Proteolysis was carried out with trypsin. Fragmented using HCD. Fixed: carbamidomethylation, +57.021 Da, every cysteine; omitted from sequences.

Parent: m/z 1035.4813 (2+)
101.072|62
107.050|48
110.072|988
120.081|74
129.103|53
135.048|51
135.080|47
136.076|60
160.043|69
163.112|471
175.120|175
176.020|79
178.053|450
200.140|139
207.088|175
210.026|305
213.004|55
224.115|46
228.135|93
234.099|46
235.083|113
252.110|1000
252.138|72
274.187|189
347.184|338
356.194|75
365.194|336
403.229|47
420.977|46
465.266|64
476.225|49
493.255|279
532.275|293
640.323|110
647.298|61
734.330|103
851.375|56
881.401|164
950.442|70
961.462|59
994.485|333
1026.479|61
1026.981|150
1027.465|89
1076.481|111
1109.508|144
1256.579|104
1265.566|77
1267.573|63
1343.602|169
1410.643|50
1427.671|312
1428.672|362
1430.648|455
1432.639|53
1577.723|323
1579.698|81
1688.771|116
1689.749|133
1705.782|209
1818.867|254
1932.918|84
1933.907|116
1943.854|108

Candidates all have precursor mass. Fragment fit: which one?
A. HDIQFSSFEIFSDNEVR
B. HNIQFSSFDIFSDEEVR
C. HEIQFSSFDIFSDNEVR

Answer: B (HNIQFSSFDIFSDEEVR). Totals of matched b and y ions: 4 for A, 22 for B and 4 for C.

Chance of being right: 99%
Peak labels:
101.072 → immonium Q
110.072 → immonium H
120.081 → immonium F
175.120 → y1
200.140 → internal NI-CO
224.115 → a2
228.135 → internal NI
234.099 → b2-H2O
235.083 → b2-NH3
252.110 → b2
274.187 → y2
347.184 → b3-H2O
356.194 → internal NIQ
365.194 → b3
403.229 → y3
476.225 → b4-NH3
493.255 → b4
532.275 → y4
640.323 → b5
647.298 → y5
734.330 → y6
881.401 → y7
961.462 → b8
994.485 → y8
1026.479 → parent-H2O++
1026.981 → parent-NH3++
1076.481 → b9
1109.508 → y9
1256.579 → y10
1343.602 → y11
1430.648 → y12
1577.723 → y13
1688.771 → y14-NH3
1705.782 → y14
1818.867 → y15
1932.918 → y16
1933.907 → y16 isotope